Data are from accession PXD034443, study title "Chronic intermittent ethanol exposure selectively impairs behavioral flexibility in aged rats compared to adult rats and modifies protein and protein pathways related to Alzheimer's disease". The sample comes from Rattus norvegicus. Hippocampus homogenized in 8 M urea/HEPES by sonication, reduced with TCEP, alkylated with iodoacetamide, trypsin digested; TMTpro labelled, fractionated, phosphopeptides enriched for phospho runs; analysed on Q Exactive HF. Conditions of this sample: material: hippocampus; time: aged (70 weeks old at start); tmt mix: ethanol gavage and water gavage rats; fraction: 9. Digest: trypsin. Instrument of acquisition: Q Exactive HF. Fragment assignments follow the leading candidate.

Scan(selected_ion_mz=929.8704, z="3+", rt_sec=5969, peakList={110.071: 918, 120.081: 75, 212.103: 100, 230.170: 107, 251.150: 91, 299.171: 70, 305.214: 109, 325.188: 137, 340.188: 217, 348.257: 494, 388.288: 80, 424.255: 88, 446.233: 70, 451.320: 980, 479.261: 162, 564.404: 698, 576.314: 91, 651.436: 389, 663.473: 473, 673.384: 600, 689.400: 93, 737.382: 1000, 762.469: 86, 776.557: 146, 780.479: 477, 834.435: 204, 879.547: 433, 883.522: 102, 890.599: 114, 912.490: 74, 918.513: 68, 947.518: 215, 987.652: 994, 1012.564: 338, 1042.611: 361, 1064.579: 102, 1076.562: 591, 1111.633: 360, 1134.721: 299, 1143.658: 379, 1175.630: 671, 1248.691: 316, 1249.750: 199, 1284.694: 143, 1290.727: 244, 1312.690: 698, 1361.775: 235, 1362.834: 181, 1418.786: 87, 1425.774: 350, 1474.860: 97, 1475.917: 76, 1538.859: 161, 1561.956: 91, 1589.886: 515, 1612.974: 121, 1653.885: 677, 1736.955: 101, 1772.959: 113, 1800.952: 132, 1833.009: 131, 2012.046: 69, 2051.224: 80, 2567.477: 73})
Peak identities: 451.32 [y1], 564.40 [y2], 663.47 [y3], 776.56 [y4], 890.60 [y5], 987.65 [y6], 1134.72 [y7], 1249.75 [y8], 1362.83 [y9], 1475.92 [y10], 1612.97 [y11], 2051.22 [y15], 737.38 [b4], 834.44 [b5], 947.52 [b6], 1076.56 [b7], 1175.63 [b8], 1312.69 [b9], 1425.77 [b10], 1538.86 [b11], 1653.89 [b12], 1800.95 [b13], 2012.05 [b15], 673.38 [b4-CH4SO], 883.52 [b6-CH4SO], 1012.56 [b7-CH4SO], 1111.63 [b8-CH4SO], 1248.69 [b9-CH4SO], 1361.78 [b10-CH4SO], 1474.86 [b11-CH4SO], 1589.89 [b12-CH4SO], 1736.96 [b13-CH4SO], 1284.69 [a9], 1772.96 [a13], 212.10 [int PN], 251.15 [int HL], 325.19 [int PNI], 340.19 [int PLE], 424.26 [int PNIV], 479.26 [int LEVH], 576.31 [int PLEVH], 689.40 [int PLEVHL], 110.07 [immonium H], 120.08 [immonium F], 305.21 [whole tag]
Putative IDs:
#1 (tmtpro)-GM(ox)LDPLEVHLLDFPNIVIK(tmtpro) | very high
Precursor error: -0.3 ppm | Intensity explained: 79% | Bonds covered: 15 of 18 | Protein match: Pre-mRNA-processing-splicing factor 8 (Prpf8, G3V6H2)